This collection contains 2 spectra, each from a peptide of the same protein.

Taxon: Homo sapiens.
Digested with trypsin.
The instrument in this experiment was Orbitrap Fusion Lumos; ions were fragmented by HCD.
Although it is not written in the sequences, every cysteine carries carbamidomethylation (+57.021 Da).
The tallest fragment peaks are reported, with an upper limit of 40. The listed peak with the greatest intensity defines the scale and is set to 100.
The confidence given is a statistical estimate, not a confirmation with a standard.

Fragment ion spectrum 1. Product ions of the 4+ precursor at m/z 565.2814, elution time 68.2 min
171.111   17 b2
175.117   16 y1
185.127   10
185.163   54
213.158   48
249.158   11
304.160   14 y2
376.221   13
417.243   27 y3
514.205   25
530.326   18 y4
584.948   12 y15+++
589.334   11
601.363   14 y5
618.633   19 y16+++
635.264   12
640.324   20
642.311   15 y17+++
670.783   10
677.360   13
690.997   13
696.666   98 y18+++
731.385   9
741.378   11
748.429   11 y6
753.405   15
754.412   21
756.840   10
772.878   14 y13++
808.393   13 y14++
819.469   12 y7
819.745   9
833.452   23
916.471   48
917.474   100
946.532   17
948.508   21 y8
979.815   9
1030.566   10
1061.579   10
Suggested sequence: GLYATHACGEHLEAFALLER (99%)
Probable second peptide in the scan: VLYLSAFTSK/2 at m/z 564.82, with 213.158 [b2]; 376.221 [b3]; 640.324 [y6]; 753.405 [y7]; 916.471 [y8]

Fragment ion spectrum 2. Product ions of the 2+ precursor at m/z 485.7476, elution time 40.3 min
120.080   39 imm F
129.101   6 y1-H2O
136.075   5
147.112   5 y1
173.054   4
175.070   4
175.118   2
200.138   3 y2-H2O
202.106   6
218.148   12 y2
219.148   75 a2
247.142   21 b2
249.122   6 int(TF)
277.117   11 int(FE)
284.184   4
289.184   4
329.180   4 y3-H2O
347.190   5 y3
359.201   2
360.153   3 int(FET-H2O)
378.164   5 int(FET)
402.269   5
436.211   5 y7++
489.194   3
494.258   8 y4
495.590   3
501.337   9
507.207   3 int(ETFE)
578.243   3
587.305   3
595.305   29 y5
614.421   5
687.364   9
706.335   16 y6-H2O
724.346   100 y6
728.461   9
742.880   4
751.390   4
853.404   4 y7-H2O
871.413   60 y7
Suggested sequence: VFETFEAK (99%)

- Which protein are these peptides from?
  Tyrosine 3-monooxygenase (TH, P07101).

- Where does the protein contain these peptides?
  VFETFEAK (133-140), GLYATHACGEHLEAFALLER (272-291).

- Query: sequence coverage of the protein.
  5% coverage, from 28 of 528 residues.